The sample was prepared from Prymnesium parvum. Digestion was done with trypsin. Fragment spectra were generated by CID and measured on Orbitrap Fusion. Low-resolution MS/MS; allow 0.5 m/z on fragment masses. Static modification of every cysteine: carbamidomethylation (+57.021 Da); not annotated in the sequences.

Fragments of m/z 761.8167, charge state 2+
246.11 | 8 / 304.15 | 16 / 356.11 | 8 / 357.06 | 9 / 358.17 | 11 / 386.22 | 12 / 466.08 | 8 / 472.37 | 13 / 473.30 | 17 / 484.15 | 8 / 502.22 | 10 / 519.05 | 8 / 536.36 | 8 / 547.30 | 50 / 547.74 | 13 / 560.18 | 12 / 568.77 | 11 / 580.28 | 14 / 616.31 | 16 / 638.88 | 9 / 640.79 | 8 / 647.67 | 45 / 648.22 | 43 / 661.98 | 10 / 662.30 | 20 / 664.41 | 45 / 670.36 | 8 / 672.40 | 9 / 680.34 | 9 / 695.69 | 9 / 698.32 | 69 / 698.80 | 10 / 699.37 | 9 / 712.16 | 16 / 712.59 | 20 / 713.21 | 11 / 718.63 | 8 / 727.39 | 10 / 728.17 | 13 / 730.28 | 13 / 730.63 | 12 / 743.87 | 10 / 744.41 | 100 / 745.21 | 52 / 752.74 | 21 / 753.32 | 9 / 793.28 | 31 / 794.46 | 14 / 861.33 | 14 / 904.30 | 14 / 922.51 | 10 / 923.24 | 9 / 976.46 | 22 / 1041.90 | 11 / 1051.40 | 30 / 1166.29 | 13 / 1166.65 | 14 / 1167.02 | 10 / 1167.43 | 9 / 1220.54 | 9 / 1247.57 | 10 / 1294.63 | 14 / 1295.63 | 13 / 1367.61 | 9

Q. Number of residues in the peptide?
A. 12 residues long.

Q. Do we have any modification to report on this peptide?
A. Modifications to report: none.

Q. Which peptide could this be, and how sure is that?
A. VEKDEEMDNEER (very high, 99%)

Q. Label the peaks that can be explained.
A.
y4	547.30
y10^2+	647.67
y6	793.28
y8	1051.40
b8	976.46
p-18^2+	752.74
y5	662.30
y2	304.15
y6 isotope	794.46
y7-18	904.30
b7	861.33
y10	1294.63
y9	1166.29
b6	730.28
b4	472.37
y10 isotope	1295.63
b3	357.06

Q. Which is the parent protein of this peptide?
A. EF-hand domain-containing protein (AB1Y20_010762, A0AB34ISF1), residues 143 to 154.

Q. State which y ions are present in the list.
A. y2, y4, y5, y6, y8, y9 and y10.

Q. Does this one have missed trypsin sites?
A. 1, located after K3.